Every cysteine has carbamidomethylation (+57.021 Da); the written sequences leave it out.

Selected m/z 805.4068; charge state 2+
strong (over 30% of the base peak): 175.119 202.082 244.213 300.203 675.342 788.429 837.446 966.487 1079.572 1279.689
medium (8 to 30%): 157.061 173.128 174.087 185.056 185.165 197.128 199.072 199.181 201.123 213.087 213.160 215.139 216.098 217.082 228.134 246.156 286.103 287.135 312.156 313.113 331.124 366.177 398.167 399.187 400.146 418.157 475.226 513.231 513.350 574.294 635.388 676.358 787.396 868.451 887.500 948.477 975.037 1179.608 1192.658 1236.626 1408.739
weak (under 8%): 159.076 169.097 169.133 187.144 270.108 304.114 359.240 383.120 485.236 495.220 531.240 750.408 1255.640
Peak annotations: 966.487 y8+, 1079.572 y9+, 175.119 y1+, 1279.689 y11+, 837.446 y7+, 202.082 b2+, 1192.658 y10+, 635.388 y5+, 400.146 b4-H2O+, 331.124 b3+, 201.123 int(SL), 513.231 b5-H2O+, 418.157 b4+, 313.113 b3-H2O+, 1408.739 y12+, 948.477 y8-H2O+, 173.128 int(SL-CO), 217.082 int(SE), 246.156 y2+, 174.087 a2+, 199.072 int(SE-H2O), 286.103 int(SES-H2O), 185.056 b2-NH3+, 750.408 y6+, 359.240 y3+, 304.114 int(SES), 531.240 b5+
Rank 1: NSESLIESDYLIAR
Match confidence: secure, 99%
Not ruled out: nothing close
Error: -0.3 ppm; Bonds covered: 11 of 13; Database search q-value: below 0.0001; Taxon: Entamoeba histolytica; Observed mass: 1608.799 Da; Residues whose order the peaks leave open: N1-S2, Y10-L11

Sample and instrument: Biological source: Entamoeba histolytica HM-1:IMSS. Conditions of this sample: strain: HM-1:IMSS; material: trophozoites; genotype: empty vector (pEhEx-HA mock); treatment: DSP crosslinking; medium: BIS medium; extract: anti-HA co-immunoprecipitation eluate. The digest was prepared with trypsin. Analysis was carried out on Orbitrap Fusion Lumos.